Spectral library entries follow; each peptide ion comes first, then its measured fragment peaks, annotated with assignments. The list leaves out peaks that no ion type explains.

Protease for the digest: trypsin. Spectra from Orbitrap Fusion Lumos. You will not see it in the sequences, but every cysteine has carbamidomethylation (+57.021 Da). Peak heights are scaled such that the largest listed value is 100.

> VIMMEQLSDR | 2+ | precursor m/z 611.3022
1. (175.119,13%) <y1>
2. (185.165,32%) <a2>
3. (213.160,17%) <b2>
4. (316.152,3%) <internal LSD>
5. (344.202,3%) <b3>
6. (377.180,4%) <y3>
7. (490.265,5%) <y4>
8. (601.303,4%) <y5-NH3>
9. (618.325,14%) <y5>
10. (729.353,4%) <y6-H2O>
11. (747.370,26%) <y6>
12. (878.415,42%) <y7>
13. (1009.456,100%) <y8>
14. (1122.535,8%) <y9>
Posterior probability: 0.99